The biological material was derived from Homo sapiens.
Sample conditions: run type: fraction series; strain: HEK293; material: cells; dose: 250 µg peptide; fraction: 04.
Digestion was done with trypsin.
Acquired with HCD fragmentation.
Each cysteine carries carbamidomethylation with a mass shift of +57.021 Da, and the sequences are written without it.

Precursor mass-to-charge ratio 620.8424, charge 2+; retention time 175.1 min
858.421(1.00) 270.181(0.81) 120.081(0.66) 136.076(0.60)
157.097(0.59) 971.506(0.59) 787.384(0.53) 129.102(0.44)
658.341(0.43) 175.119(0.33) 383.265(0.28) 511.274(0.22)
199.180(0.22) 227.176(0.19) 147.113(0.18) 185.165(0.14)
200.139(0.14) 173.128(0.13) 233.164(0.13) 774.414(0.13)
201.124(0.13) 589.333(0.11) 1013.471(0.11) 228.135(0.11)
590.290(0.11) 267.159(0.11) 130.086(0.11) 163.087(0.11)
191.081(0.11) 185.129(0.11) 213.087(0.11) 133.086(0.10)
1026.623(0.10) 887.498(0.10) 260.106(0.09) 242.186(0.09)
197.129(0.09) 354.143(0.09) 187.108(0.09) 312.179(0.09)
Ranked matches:
- (+43.01)-LLLAEFAQHR - 0.99
Formula: C56H89N17O15 | Precursor error: -1.7 ppm | Matched intensity: 67% | Bond coverage: 8 of 9 | Source protein: BLOC-2 complex member HPS6 (HPS6, Q86YV9) | Position in protein: 673-682 | Organism: Homo sapiens
Ions assigned:
mz,ion
120.081,Imm-F
129.102,a1
157.097,b1
175.119,y1
185.129,int. LA
199.180,int. LL-CO
227.176,int. LL
242.186,a2
270.181,b2
312.179,y2
383.265,b3
511.274,y4
658.341,y5
787.384,y6
858.421,y7
971.506,y8